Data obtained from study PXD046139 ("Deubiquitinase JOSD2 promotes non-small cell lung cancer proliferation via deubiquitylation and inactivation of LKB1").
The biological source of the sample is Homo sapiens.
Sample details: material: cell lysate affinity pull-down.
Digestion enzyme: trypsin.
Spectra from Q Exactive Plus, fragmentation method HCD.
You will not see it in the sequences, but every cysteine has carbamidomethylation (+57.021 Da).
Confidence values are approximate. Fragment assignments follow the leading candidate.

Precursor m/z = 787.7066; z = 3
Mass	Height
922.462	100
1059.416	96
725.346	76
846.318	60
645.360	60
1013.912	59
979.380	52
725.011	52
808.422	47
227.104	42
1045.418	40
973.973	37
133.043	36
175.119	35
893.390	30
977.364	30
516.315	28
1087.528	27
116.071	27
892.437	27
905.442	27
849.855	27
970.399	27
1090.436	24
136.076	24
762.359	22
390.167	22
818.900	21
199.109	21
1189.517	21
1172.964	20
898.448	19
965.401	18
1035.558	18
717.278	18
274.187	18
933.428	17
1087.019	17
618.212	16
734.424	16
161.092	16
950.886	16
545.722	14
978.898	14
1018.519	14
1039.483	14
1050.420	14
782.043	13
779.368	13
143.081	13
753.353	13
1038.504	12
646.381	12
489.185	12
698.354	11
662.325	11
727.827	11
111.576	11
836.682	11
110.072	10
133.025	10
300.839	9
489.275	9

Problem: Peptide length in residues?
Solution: Its length is 20 residues.

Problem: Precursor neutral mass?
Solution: Computed: 2360.098 Da. Method: (m/z − 1.00728) × 3.

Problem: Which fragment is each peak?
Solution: [(133.043, "Imm-C(cam)"), (136.076, "Imm-Y"), (161.092, "a2+"), (175.119, "y1+"), (489.275, "y8++"), (662.325, "y11++"), (725.011, "y18+++"), (725.346, "y18+++ isotope"), (734.424, "y6+"), (753.353, "y13-H2O++"), (762.359, "y13++"), (782.043, "precursor-NH3+++"), (818.900, "y14++"), (892.437, "y15++"), (973.973, "y16++"), (1038.504, "y17++"), (1087.019, "y18++"), (1087.528, "y18++ isotope")]

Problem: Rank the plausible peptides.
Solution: STPEYFLEACADN(deam)KDFAILR
Conf.: 0.98